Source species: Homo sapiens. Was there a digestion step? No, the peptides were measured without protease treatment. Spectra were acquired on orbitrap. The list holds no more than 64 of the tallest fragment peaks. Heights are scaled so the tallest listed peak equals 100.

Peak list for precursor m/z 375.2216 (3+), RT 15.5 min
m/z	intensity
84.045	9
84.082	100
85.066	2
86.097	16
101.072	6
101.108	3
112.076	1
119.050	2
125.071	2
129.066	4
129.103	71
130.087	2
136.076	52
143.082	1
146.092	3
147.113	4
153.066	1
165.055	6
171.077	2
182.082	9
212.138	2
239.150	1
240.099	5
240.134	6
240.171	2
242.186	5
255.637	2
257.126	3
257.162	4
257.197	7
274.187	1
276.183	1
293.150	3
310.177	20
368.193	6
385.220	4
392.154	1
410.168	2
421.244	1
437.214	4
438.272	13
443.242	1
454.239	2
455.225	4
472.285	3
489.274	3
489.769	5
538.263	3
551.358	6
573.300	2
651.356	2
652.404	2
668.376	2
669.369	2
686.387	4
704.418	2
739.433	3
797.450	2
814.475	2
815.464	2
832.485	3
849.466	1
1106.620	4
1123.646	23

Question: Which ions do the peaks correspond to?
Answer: y1 = 182.08, y2 = 310.18, y3 = 438.27, y4 = 551.36, y4++ = 276.18, y5 = 652.40, y6 = 739.43, b2 = 257.16, b3 = 385.22, b5 = 573.30, b6 = 686.39, b7 = 814.48, y2-NH3 = 293.15, y3-NH3 = 421.24, y8-H2O++ = 489.27, y8-NH3++ = 489.77, b2-H2O = 239.15, b2-NH3 = 240.13, b3-NH3 = 368.19, b4-H2O = 454.24, b4-NH3 = 455.23, b6-H2O = 668.38, b7-NH3 = 797.45, a1 = 101.11, prec = 1123.65, imm(Q-NH3) = 84.05, imm(K-NH3) = 84.08, imm(L/I) = 86.10, imm(Q) = 101.07, imm(Y) = 136.08

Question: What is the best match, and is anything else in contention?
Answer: KQQSTLKKY
Match confidence: 0.99